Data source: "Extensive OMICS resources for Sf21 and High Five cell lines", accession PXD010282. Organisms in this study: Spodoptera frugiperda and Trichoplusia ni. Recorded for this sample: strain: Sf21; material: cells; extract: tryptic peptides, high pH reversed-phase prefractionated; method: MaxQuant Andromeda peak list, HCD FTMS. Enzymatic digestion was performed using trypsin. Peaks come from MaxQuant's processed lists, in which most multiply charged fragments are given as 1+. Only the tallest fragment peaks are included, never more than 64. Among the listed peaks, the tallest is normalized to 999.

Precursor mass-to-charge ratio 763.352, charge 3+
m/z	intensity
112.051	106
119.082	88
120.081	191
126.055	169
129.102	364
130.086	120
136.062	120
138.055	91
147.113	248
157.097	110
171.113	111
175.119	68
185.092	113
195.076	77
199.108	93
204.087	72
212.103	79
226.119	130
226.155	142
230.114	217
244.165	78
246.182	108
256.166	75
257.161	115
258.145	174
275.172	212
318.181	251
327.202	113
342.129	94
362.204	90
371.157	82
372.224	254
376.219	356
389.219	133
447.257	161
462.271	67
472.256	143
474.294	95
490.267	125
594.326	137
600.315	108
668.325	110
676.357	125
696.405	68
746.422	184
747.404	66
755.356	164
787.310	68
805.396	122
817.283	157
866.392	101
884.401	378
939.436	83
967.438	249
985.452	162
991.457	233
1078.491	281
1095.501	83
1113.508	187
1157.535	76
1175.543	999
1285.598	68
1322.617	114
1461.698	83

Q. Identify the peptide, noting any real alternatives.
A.
1) TPKPEDSETQPSGEESDDIVK 0.99

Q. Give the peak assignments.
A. 147.113 (y1), 246.182 (y2), 474.294 (y4), 676.357 (y6), 805.396 (y7), 991.457 (y9), 1078.491 (y10), 1175.543 (y11), 199.108 (b2), 327.202 (b3), 668.325 (b6), 755.356 (b7), 884.401 (b8), 985.452 (b9), 1113.508 (b10), 129.102 (y1-H2O), 130.086 (y1-NH3), 1157.535 (y11-H2O), 1285.598 (y12-H2O), 866.392 (b8-H2O), 967.438 (b9-H2O), 1095.501 (b10-H2O), 171.113 (a2), 157.097 (PS-CO internal), 185.092 (PS internal), 212.103 (TQ-H2O internal), 226.119 (QP internal), 226.155 (PK internal), 230.114 (TQ internal), 342.129 (PED internal), 371.157 (PSGE internal)

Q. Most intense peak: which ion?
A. mz=1175.543; ion=y11; description=the last 11 residues (PSGEESDDIVK), charge 1+

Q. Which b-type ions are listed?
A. b2, b3, b6, b7, b8, b9 and b10.

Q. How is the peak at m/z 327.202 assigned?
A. The peak at m/z 327.202 comes from b3, that is, the first 3 residues (TPK), charge 1+.